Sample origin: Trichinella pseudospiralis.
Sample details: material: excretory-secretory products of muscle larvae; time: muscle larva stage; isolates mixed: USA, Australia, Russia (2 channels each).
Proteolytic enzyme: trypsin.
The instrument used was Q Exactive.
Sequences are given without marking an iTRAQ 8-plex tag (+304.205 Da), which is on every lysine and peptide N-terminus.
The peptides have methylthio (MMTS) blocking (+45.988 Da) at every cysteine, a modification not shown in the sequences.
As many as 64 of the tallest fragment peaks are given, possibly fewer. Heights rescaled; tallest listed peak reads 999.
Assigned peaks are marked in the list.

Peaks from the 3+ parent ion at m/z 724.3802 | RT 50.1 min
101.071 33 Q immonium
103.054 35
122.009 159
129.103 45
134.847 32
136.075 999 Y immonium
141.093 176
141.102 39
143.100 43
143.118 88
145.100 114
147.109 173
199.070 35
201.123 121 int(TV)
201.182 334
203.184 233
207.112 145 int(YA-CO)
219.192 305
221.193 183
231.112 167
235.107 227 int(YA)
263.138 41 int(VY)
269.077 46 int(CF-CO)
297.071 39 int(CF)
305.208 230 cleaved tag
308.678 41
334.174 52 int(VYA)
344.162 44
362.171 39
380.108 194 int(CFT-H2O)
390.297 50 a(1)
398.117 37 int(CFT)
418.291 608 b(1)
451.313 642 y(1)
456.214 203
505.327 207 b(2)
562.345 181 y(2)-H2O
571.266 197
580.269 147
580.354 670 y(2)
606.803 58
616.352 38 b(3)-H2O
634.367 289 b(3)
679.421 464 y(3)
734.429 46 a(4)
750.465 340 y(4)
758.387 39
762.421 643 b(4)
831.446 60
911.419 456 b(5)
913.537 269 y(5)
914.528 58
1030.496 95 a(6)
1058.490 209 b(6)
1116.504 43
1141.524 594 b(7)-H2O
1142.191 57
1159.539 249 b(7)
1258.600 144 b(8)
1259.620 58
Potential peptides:
#1 LSEQCFTVYAVEK (99%)
Mods: only the fixed ones
Formula: C83[13C]14H155N21[15N]2O28S2
Precursor error: -3.5 ppm
Matched intensity: 72%
Cleavages seen: 12 of 12
Observed mass: 2170.119 Da
Order taken from the database: none